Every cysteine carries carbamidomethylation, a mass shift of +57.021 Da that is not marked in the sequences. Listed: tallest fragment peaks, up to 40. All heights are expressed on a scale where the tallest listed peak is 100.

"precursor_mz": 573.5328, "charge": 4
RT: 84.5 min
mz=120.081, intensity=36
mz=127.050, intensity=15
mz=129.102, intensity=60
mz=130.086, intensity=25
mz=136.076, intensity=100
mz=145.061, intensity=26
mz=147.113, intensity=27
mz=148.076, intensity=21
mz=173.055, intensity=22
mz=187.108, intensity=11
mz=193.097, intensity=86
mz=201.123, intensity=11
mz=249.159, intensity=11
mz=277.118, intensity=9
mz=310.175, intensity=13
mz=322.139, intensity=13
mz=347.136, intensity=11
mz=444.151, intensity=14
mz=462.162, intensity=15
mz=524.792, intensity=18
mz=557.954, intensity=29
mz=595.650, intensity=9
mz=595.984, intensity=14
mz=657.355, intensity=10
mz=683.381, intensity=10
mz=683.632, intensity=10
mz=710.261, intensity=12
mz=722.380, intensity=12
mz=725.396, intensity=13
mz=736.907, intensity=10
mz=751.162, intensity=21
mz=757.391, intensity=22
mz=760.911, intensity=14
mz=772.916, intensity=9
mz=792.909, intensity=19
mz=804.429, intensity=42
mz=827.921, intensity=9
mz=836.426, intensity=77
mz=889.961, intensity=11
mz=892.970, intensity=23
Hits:
1. DGNGYISAAELRHVM[Oxidation]TNLGEK: fairly high
Modifications: oxidation on M15
Theoretical neutral mass: 2290.1012 Da
Precursor error: +0.4 ppm
Share of listed intensity explained: 60%
Bonds covered: 7 of 20
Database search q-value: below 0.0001
Observed mass: 2290.102 Da
Order not shown by the fragments: D1-G2, N3-Y5, A9-E10, L11-E20
Peak labels: imm. Y 136.076; y15 2+ 836.426; y1-H2O 129.102; y15-CH4SO 2+ 804.429; y15 3+ 557.954; y1 147.113; a2 145.061; y1-NH3 130.086; y16 2+ 892.970; b2 173.055; y13 2+ 757.391; y14 2+ 792.909; y14-CH4SO 2+ 760.911; y16 3+ isotope 595.984; y13-CH4SO 2+ 725.396; int(IS) 201.123; y11 2+ 657.355; y16 3+ 595.650; y15-NH3 2+ 827.921

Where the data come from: Proteins were digested with trypsin. Tandem mass spectra were obtained on Orbitrap Exploris 480 by means of HCD fragmentation.